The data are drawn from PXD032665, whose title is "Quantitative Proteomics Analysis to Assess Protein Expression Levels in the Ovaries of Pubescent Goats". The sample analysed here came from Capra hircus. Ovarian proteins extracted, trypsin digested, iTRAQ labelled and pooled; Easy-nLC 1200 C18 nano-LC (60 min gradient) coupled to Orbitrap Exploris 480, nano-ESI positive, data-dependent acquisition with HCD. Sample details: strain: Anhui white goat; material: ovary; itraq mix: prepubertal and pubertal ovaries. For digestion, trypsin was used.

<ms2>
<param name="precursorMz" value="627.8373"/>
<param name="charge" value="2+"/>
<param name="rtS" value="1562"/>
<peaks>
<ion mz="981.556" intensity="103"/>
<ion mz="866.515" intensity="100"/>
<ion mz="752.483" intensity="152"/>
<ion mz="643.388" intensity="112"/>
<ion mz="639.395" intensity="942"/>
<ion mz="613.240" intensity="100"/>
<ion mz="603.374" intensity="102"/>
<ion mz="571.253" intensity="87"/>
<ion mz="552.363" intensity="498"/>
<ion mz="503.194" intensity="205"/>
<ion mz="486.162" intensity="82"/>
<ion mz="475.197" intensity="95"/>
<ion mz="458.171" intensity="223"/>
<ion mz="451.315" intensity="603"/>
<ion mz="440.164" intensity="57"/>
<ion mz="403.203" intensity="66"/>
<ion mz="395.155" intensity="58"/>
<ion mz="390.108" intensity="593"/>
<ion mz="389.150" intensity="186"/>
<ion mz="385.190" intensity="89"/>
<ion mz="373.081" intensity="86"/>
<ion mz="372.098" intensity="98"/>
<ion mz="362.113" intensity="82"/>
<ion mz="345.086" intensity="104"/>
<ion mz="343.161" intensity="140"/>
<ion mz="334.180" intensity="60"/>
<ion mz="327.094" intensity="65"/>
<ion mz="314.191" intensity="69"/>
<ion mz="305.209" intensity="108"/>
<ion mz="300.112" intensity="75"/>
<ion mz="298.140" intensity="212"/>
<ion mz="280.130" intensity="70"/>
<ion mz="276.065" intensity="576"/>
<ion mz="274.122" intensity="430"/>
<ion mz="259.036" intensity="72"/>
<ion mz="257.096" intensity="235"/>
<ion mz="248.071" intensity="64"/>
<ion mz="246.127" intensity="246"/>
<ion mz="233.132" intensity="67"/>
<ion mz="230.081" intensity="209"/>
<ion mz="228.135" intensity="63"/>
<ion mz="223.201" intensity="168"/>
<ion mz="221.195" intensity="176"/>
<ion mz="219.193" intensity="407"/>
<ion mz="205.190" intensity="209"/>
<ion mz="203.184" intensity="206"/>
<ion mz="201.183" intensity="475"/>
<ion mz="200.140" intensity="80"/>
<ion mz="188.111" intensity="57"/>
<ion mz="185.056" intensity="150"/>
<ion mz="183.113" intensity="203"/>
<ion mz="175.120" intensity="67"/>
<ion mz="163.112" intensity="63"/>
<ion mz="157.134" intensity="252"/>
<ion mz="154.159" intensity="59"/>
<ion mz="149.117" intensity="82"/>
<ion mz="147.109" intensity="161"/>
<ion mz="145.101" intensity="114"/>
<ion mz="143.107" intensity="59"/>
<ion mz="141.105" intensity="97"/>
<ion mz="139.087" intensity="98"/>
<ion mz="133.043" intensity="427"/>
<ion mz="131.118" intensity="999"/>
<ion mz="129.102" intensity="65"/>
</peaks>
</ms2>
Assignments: y1 at 451.315; y2 at 552.363; y3 at 639.395; y4 at 752.483; y5 at 866.515; y6 at 981.556; b2 at 274.122; b3 at 389.150; b4 at 503.194; b4-NH3 at 486.162; a2 at 246.127; a4 at 475.197; internal DNL at 343.161; internal C(cam)DN at 390.108; imm C(cam) at 133.043
Suggested sequence: LC(cam)DNLSTK(itraq8), probability 0.99
Chemical formula: C45[13C]7H91N14[15N]O18S | Matched intensity: 39% | Bond coverage: 6 of 7 | Order taken from the database: L1-C2